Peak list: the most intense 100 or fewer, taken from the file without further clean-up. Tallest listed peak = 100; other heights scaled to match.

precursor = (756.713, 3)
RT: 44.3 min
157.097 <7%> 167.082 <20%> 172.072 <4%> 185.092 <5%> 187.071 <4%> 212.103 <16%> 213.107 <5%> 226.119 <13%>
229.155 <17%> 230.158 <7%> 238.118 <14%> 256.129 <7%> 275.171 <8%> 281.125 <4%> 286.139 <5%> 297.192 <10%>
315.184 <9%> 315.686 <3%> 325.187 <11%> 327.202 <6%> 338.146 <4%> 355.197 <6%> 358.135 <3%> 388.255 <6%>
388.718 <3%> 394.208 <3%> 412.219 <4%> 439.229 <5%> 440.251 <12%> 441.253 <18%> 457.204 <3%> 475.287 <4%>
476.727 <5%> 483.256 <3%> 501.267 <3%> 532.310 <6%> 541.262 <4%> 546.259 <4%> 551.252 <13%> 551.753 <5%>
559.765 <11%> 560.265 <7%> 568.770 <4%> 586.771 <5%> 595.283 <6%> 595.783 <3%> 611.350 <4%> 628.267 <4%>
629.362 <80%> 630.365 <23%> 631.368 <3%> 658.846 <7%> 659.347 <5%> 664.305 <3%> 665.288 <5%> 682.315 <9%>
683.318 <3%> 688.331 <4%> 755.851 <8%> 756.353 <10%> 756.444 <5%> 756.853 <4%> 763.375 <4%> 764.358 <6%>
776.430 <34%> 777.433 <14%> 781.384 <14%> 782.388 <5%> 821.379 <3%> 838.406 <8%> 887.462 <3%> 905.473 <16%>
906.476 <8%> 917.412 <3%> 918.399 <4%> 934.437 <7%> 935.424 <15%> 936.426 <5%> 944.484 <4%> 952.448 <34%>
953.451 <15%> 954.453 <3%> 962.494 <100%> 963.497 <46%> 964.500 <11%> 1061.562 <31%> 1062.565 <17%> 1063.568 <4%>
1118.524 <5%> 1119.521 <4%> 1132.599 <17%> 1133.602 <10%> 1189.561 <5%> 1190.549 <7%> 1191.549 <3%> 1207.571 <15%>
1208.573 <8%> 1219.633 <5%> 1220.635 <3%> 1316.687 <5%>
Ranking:
#1 GPAVNN[Deamidated]QVGNPSAVGEFPGSLGAK - 85%
#2 GPAVN[Deamidated]NQVGNPSAVGEFPGSLGAK - 10%
Calculated mass: 2267.1182 Da | Bond coverage: 18 of 23 | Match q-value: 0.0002 | From protein: Phycobiliprotein ApcE (apcE, Q55544) | Species: Synechocystis sp. | Precursor neutral mass: 2267.117 Da
What each peak is (top candidate): int VG = 157.097, int PS-H2O = 167.082, int GN = 172.072, int PS = 185.092, int GE = 187.071, int NP = 212.103, int NP 13C = 213.107, b_3+ = 226.119, int PSA-H2O = 238.118, int PSA = 256.129, y_3+ = 275.171, int VGE = 286.139, a_4+ = 297.192, y_7++ = 315.184, y_7++ 13C = 315.686, b_4+ = 325.187, int PSAV = 355.197, int NN[Deamidated]Q = 358.135, y_4+ = 388.255, y_8++ = 388.718, int PSAVG = 412.219, b_5+ = 439.229, int VNN[Deamidated]Q = 457.204, y_5+ = 475.287, int PGSLGA = 483.256, y_6+ = 532.310, int PSAVGE = 541.262, y_7-H2O+ = 611.350, y_7+ = 629.362, y_7+ 13C = 630.365, y_7+ 13C2 = 631.368, y_14++ = 658.846, y_14++ 13C = 659.347, b_7-H2O+ = 664.305, b_7-NH3+ = 665.288, b_7+ = 682.315, b_7+ 13C = 683.318, b_8-H2O+ = 763.375, b_8-NH3+ = 764.358, y_8+ = 776.430, y_8+ 13C = 777.433, b_8+ = 781.384, b_8+ 13C = 782.388, b_9-NH3+ = 821.379, b_9+ = 838.406, y_9-H2O+ = 887.462, y_9+ = 905.473, y_9+ 13C = 906.476, b_10-H2O+ = 934.437, b_10-NH3+ = 935.424, b_10-NH3+ 13C = 936.426, y_10-H2O+ = 944.484, b_10+ = 952.448, b_10+ 13C = 953.451, b_10+ 13C2 = 954.453, y_10+ = 962.494, y_10+ 13C = 963.497, y_10+ 13C2 = 964.500, y_11+ = 1061.562, y_11+ 13C = 1062.565, y_11+ 13C2 = 1063.568, b_12-H2O+ = 1118.524, b_12-H2O+ 13C = 1119.521, y_12+ = 1132.599, y_12+ 13C = 1133.602, b_13-H2O+ = 1189.561, b_13-NH3+ = 1190.549, b_13-NH3+ 13C = 1191.549, b_13+ = 1207.571, b_13+ 13C = 1208.573, y_13+ = 1219.633, y_13+ 13C = 1220.635, y_14+ = 1316.687

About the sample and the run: Sample origin: Synechocystis sp. PCC 6803 substr. GT-I. Sample conditions: strain: PCC 6803 substrain GT-I; material: cells; medium: BG-11; setting: turbidostat photobioreactor, artificial day-night light regime, 7% CO2. Enzyme used for proteolysis: trypsin. Instrument: Q Exactive HF; fragmentation: HCD.